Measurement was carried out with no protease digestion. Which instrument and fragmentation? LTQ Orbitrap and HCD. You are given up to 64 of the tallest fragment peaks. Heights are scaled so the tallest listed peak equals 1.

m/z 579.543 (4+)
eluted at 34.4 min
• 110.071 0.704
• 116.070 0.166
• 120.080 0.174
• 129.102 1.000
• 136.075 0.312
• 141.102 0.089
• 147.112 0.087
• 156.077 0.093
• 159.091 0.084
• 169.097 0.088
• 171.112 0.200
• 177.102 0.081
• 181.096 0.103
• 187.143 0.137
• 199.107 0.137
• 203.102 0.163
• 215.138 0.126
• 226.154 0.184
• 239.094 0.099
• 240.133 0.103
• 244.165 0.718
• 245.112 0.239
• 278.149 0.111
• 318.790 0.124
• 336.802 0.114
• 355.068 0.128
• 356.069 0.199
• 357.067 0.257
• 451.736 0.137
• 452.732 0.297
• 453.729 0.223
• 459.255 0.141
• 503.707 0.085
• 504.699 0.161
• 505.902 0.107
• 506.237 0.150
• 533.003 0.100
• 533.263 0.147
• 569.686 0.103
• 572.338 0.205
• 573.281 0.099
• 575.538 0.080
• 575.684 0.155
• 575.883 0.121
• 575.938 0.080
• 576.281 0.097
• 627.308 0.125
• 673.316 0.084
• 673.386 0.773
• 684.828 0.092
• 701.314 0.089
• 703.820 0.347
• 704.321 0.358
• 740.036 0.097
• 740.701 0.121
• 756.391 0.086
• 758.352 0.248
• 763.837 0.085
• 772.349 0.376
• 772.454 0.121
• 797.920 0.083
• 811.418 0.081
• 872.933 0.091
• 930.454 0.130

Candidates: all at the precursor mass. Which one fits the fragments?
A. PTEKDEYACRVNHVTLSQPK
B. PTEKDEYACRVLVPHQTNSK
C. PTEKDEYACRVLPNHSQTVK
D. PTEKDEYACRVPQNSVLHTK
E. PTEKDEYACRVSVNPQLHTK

A.

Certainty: 0.99
Peak annotations: 110.071 [immonium H], 129.102 [y1-H2O], 136.075 [immonium Y], 147.112 [y1], 171.112 [a2], 181.096 [b2-H2O], 199.107 [b2], 226.154 [y2-H2O], 244.165 [y2], 459.255 [y4], 572.338 [y5], 673.386 [y6], 703.820 [b12^2], 704.321 [b12^2+i], 740.036 [y19^3], 763.837 [b13-NH3^2], 772.349 [b13^2], 772.454 [y7], 872.933 [y15^2], 930.454 [y16^2]